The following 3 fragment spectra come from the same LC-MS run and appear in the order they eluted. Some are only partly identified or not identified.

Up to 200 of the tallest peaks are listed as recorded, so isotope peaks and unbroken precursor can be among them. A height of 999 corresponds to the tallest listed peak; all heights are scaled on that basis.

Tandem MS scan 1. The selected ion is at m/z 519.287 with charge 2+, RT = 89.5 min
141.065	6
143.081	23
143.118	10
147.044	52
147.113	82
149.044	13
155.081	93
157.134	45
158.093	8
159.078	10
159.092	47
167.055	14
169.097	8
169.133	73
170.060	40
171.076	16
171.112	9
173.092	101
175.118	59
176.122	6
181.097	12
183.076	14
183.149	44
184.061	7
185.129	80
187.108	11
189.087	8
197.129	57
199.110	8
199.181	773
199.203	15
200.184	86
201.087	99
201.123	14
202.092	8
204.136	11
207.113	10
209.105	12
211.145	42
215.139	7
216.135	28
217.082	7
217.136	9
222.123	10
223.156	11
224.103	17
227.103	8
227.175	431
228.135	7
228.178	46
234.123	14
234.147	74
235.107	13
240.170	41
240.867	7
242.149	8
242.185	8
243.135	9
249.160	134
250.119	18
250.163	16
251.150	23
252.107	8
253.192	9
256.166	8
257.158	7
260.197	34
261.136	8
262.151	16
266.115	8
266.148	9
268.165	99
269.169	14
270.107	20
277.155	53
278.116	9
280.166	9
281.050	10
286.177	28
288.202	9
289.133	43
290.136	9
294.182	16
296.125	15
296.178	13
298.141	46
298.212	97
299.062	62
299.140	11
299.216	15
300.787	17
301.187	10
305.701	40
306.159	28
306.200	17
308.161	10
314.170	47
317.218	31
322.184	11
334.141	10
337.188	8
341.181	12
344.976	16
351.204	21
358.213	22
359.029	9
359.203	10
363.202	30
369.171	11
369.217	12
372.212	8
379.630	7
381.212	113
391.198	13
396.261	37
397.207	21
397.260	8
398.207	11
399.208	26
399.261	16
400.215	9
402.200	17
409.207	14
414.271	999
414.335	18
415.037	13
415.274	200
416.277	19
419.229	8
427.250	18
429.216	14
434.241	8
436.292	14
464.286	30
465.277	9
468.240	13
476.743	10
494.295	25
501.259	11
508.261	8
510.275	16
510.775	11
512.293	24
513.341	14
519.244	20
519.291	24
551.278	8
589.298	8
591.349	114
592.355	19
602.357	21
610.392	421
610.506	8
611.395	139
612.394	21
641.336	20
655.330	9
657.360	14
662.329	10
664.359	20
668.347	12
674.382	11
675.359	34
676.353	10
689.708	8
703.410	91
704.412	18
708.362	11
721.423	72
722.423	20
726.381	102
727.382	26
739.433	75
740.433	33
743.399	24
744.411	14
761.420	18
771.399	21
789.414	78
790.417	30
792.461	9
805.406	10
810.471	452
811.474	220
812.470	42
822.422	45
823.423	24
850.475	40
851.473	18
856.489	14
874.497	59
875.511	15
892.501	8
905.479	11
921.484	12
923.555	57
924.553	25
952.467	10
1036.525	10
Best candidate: YLST(-18.01)PIFSK
Chance of being right: 25%
Alternative assignments: YLS(-18.01)TPIFSK (15%); something unlisted (60%)
Observed mass: 1036.559 Da
Matched peaks for the leading candidate:
m/z 147.113: y1
m/z 216.135: y2-H2O
m/z 217.136: y2-H2O M+1
m/z 234.147: y2
m/z 249.160: a2
m/z 250.163: a2 M+1
m/z 277.155: b2
m/z 296.178: y5²⁺
m/z 363.202: y3-H2O
m/z 372.212: y7-H2O²⁺
m/z 381.212: y3
m/z 429.216: b4-H2O
m/z 494.295: y4
m/z 591.349: y5
m/z 592.355: y5 M+1
m/z 657.360: b6
m/z 674.382: y6
m/z 761.420: y7
m/z 856.489: y8-H2O
m/z 874.497: y8

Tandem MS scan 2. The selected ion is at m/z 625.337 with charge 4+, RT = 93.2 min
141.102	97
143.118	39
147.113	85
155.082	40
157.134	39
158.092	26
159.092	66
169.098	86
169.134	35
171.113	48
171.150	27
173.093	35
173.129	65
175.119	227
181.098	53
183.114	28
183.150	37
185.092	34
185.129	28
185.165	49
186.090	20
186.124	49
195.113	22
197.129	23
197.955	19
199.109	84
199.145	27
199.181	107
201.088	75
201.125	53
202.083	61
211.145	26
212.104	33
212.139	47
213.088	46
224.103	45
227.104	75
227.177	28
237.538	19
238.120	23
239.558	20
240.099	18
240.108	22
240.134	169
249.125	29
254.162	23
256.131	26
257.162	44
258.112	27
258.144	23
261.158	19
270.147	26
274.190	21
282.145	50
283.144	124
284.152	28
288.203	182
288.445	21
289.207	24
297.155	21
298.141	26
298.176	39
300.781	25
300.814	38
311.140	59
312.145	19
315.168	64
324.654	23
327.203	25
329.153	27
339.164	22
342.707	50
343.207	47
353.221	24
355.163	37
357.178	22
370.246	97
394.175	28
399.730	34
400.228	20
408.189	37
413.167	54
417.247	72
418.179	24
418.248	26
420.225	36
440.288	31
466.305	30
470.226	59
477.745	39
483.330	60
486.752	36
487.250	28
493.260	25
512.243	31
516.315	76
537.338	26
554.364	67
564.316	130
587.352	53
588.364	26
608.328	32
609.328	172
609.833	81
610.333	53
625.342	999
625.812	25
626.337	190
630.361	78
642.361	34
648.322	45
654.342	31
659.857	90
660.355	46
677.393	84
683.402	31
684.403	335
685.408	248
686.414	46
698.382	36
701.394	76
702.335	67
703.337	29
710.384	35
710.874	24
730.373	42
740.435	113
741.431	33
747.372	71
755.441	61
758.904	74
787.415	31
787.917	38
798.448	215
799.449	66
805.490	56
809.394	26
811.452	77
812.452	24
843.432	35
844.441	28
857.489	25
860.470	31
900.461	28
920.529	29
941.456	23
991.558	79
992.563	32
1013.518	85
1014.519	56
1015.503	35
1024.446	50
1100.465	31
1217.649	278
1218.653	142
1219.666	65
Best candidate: (+57.02)-AKIIAEGANGPTTPEADKIFLER
Chance of being right: 40%
Alternative assignments: AK(+57.02)IIAEGANGPTTPEADKIFLER (35%); something unlisted (25%)
Observed mass: 2497.319 Da
Matched peaks for the leading candidate:
m/z 158.092: y1-NH3
m/z 175.119: y1
m/z 238.120: int(GPT-H2O)
m/z 240.134: b2-NH3
m/z 256.131: int(GPT)
m/z 257.162: b2
m/z 298.141: int(PEA)
m/z 315.168: int(ADK)
m/z 353.221: b3-NH3
m/z 357.178: int(GPTT)
m/z 370.246: b3
m/z 413.167: int(PEAD)
m/z 417.247: y3
m/z 418.248: y3 M+1
m/z 466.305: b4-NH3
m/z 483.330: b4
m/z 537.338: b5-NH3
m/z 554.364: b5
m/z 564.316: y4
m/z 609.328: y10²⁺
m/z 609.833: y10²⁺ M+1
m/z 610.333: y10²⁺ M+2
m/z 625.342: precursor⁴⁺
m/z 654.342: int(PEADKI)
m/z 659.857: y11²⁺
m/z 660.355: y11²⁺ M+1
m/z 677.393: y5
m/z 683.402: b6
m/z 710.384: y12²⁺
m/z 740.435: b7
m/z 758.904: y13²⁺
m/z 787.415: y14²⁺
m/z 787.917: y14²⁺ M+1
m/z 805.490: y6
m/z 811.452: b8
m/z 812.452: b8 M+1
m/z 920.529: y7
m/z 991.558: y8
m/z 992.563: y8 M+1
m/z 1217.649: y10
m/z 1218.653: y10 M+1
m/z 1219.666: y10 M+2

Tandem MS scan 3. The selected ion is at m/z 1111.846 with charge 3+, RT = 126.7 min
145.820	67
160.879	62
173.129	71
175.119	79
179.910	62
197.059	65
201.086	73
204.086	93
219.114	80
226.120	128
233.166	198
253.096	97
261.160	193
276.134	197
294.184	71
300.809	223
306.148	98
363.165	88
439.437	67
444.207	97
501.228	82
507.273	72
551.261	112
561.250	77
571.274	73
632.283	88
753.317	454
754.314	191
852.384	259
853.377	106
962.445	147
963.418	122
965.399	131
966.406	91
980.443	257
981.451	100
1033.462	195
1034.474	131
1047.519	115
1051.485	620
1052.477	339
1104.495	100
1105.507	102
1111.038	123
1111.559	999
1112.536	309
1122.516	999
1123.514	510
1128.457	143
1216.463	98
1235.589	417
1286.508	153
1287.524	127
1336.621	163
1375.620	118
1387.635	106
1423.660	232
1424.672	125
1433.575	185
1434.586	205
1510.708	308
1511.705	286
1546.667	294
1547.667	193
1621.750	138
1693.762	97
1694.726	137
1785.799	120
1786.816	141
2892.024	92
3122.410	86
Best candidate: SSKEEADM(+15.99)AYSAFLFQSSTIAAQVHDGPQEA isolated at M+2
Chance of being right: 99%
Alternative assignments: none
Explained intensity: 67%; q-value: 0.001; Protein: Polymeric immunoglobulin receptor (Pigr, P15083); Protein's organism: Rattus norvegicus; Observed mass: 3332.516 Da (M+2 peak)
Matched peaks:
m/z 201.086: y2-H2O
m/z 219.114: int(AF)
m/z 226.120: int(PQ)
m/z 233.166: int(FL-CO)
m/z 261.160: int(FL)
m/z 276.134: int(FQ)
m/z 363.165: int(FQS)
m/z 444.207: y4
m/z 501.228: y5
m/z 561.250: b5
m/z 632.283: b6
m/z 753.317: y7
m/z 754.314: y7 M+1
m/z 852.384: y8
m/z 962.445: y9-H2O
m/z 963.418: y9-NH3
m/z 965.399: b9
m/z 966.406: b9 M+1
m/z 980.443: y9
m/z 981.451: y9 M+1
m/z 1033.462: y10-H2O
m/z 1034.474: y10-H2O M+1
m/z 1051.485: y10
m/z 1104.495: y11-H2O
m/z 1105.507: b20²⁺
m/z 1122.516: y11
m/z 1123.514: y11 M+1
m/z 1128.457: b10
m/z 1235.589: y12
m/z 1286.508: b12
m/z 1336.621: y13
m/z 1423.660: y14
m/z 1424.672: y14 M+1
m/z 1433.575: b13
m/z 1434.586: b13 M+1
m/z 1510.708: y15
m/z 1511.705: y15 M+1
m/z 1546.667: b14
m/z 1547.667: b14 M+1
m/z 1621.750: b30²⁺
m/z 1693.762: b15

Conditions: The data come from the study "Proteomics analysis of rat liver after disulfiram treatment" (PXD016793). The sample is from Rattus norvegicus. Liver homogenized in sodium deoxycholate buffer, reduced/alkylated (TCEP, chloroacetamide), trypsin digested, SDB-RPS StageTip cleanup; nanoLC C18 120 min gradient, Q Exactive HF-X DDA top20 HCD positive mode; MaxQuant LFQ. Sample conditions: strain: Sprague-Dawley; material: liver; treatment: none (standard diet alone); dose: 0 mg/kg body weight; medium: standard diet; time: 12 weeks. The sample was digested using trypsin. Fragment ions were generated by HCD.